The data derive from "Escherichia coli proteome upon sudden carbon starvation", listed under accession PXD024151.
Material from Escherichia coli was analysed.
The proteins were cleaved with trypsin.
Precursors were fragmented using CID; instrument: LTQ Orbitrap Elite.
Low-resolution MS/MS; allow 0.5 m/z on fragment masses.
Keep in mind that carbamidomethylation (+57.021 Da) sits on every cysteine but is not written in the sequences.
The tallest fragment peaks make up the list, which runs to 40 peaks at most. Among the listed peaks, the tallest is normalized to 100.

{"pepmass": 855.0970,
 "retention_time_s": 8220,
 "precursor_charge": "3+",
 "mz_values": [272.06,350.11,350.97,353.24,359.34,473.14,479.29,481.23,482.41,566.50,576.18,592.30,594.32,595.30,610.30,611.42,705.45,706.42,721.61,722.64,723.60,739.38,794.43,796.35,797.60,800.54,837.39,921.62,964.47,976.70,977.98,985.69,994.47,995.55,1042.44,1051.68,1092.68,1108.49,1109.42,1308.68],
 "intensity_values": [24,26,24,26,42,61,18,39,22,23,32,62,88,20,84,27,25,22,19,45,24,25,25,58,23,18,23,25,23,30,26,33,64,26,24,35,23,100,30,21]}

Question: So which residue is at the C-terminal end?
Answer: Arginine (R).

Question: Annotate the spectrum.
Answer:
272.06: y2+
350.11: b3-H2O+
359.34: y3+
473.14: y4+
481.23: b4+
592.30: y5-H2O+
594.32: b5+
595.30: b5+ isotope
610.30: y5+
705.45: b6-NH3+
739.38: y6+
796.35: y7+
800.54: y15++
921.62: y17++
964.47: b8+
977.98: b18++
985.69: y18++
994.47: y9+
995.55: y9+ isotope
1042.44: y19++
1051.68: y10+
1092.68: b9+
1108.49: y11+
1109.42: y11+ isotope
1308.68: b11+

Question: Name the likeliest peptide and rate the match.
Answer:
1. (-17.03)-QKQLLQELQESFGGPTGEHNSPR: very high

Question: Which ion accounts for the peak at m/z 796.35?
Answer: At m/z 796.35: y7+, corresponding to the last 7 residues (GEHNSPR), charge 1+.

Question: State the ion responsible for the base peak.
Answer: The ion at m/z 1108.49 is y11+, corresponding to the last 11 residues (GGPTGEHNSPR), charge 1+.

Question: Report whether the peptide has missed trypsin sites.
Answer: 1: after K2.

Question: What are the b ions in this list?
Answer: b4, b5, b8, b9, b11 and b18.